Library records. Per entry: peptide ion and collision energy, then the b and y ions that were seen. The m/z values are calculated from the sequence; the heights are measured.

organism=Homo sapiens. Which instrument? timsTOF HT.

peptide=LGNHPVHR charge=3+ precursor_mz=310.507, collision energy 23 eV
{312.178, 19} = y2
{323.183, 10} = y5^2
{408.715, 16} = y7^2
{411.246, 19} = y3
{508.299, 100} = y4
{645.358, 11} = y5

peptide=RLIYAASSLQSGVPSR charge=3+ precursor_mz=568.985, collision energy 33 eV
{359.204, 100} = y3
{383.277, 33} = b3
{515.294, 60} = y5
{546.340, 34} = b4
{602.326, 29} = y6
{617.377, 62} = b5
{688.414, 26} = b6
{730.384, 67} = y7
{775.446, 28} = b7
{843.468, 51} = y8
{862.478, 43} = b8
{930.500, 41} = y9
{975.562, 29} = b9
{1103.621, 40} = b10

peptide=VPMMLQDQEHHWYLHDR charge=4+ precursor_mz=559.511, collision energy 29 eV
{427.205, 49} = y3
{445.219, 66} = y6^2
{513.749, 100} = y7^2
{540.289, 50} = y4
{572.294, 48} = b5
{582.278, 45} = y8^2
{703.352, 84} = y5
{710.829, 80} = y10^2
{768.342, 81} = y11^2
{815.379, 78} = b7
{832.372, 85} = y12^2
{888.914, 52} = y13^2
{889.432, 70} = y6
{1072.480, 39} = b9